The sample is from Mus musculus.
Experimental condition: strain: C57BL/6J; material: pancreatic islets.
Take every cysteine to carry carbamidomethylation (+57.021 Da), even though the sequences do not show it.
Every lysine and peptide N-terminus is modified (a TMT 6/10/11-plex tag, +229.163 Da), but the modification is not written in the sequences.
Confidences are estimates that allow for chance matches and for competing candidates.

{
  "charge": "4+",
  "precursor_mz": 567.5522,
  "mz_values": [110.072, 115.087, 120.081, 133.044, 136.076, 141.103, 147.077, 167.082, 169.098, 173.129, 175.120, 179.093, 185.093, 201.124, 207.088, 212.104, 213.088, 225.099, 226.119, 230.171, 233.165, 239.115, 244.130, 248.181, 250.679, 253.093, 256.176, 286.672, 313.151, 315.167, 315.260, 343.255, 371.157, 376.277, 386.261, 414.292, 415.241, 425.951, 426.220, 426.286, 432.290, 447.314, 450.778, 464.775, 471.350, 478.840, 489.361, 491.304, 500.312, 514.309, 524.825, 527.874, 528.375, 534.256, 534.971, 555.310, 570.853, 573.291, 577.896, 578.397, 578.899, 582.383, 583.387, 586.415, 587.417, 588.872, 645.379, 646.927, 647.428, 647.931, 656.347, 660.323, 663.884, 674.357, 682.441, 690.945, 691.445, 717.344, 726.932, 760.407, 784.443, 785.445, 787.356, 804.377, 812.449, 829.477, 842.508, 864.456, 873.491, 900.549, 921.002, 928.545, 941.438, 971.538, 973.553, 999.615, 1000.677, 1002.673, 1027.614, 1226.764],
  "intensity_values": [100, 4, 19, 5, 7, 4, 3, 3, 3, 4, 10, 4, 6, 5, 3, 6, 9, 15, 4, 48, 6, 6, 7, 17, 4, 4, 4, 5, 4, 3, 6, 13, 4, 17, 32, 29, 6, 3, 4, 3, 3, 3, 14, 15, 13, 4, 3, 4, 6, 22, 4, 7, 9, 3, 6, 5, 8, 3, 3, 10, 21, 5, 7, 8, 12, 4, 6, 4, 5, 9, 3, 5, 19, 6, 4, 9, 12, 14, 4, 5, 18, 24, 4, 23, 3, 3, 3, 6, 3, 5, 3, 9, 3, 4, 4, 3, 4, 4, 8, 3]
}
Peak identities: 110.07 [H immonium]; 120.08 [F immonium]; 175.12 [y1+]; 226.12 [internal-SGV-H2O]; 230.17 [intact tag]; 244.13 [internal-SGV]; 286.67 [b3++]; 415.24 [b6++]; 426.22 [y3+]; 464.78 [b7++]; 514.31 [b8++]; 555.31 [b3-NH3+]; 570.85 [b9++]; 573.29 [y4+]; 660.32 [y5+]; 663.88 [b11++]; 717.34 [y6+]; 787.36 [y7-NH3+]; 804.38 [y7+]; 812.45 [b6-NH3+]; 829.48 [b6+]; 900.55 [a7+]; 928.55 [b7+]; 941.44 [y8+]; 999.62 [a8+]; 1027.61 [b8+]
First choice: ARN(+0.98)ISGVVLADHSGSFHNR (very high)
Modified residues: deamidation on N3
Molecular formula: C94[13C]4H156N31[15N]O30
Theoretical neutral mass: 2266.1770 Da
Explained intensity: 40%
Protein's organism: Mus musculus
Observed mass: 2266.180 Da
Residues whose order the peaks leave open: A1-N3, I4-G6, A10-D11, H17-N18